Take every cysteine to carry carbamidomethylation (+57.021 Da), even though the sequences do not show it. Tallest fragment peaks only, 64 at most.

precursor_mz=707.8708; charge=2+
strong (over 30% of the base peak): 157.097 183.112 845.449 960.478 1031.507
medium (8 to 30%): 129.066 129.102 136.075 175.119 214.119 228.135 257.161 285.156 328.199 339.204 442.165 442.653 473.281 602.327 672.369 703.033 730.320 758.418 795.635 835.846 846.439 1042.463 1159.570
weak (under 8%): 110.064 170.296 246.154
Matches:
1. VGVGAAN[+0.9840]SGVELNAR 99%
Formula: C58H99N19O22; Share of listed intensity explained: 69%; Bonds covered: 10 of 14; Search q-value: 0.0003; Measured neutral mass: 1413.727 Da
Ions assigned:
ion	m/z
y9	960.48
y8	845.45
y10	1031.51
b2	157.10
y12	1159.57
a2	129.10
y7	758.42
y1	175.12
int(GVGA)	285.16
int(LN)	228.14
y5	602.33
y4	473.28
int(GVG)	214.12
int(GA)	129.07
y2	246.15

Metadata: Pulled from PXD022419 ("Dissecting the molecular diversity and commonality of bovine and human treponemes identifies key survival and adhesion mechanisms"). Recorded for this sample: material: cell pellet. The proteins were cleaved with trypsin. The peptides were measured on Q Exactive.